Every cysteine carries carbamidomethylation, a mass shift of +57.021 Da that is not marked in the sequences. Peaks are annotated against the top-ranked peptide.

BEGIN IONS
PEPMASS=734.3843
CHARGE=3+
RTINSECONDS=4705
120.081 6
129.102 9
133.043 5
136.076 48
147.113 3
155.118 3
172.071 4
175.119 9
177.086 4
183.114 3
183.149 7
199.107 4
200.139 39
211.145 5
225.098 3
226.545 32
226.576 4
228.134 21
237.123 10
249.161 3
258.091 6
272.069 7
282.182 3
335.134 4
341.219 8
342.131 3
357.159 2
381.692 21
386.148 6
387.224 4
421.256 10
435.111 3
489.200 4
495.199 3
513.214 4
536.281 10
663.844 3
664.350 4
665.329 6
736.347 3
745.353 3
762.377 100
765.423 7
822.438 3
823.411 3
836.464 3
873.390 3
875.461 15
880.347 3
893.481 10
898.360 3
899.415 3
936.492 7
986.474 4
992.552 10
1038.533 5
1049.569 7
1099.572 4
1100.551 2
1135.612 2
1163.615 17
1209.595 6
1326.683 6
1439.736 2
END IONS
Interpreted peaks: 175.119 (y1 +R), 421.256 (y3 +FV), 536.281 (y4 +D), 665.329 (y5 +E), 762.377 (y6 +P), 381.692 (y6^2), 875.461 (y7 +L), 1038.533 (y8 +Y), 1209.595 (y10 +GN), 228.134 (b2 +NI), 341.219 (b3 +I), 765.423 (b7), 836.464 (b8 +A), 893.481 (b9 +G), 992.552 (b10 +V), 1049.569 (b11 +G), 1163.615 (b12 +N), 1326.683 (b13 +Y), 663.844 (b13^2), 745.353 (y6-NH3), 200.139 (a2), 172.071 (int. GN), 183.149 (int. LP-CO), 211.145 (int. LP), 225.098 (int. SH), 335.134 (int. GNY), 342.131 (int. PED), 489.200 (int. PEDF), 120.081 (F immonium), 136.076 (Y immonium), 664.350 (b13^2 iso1)
Ranking:
1. NIILSHSAGVGNYLPEDFVR | 0.99
Formula: C99H153N27O30 | Theoretical neutral mass: 2200.1277 Da | Share of listed intensity explained: 72% | Source protein: Histidine ammonia-lyase (Ferpe_0368, H9UAG5)

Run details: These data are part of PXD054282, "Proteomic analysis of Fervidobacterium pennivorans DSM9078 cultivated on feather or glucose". Species of origin: Fervidobacterium pennivorans DSM 9078. Sample details: strain: DSM 9078; genome: CP003260. The peptides result from digestion with trypsin. The instrument was Orbitrap Exploris 480.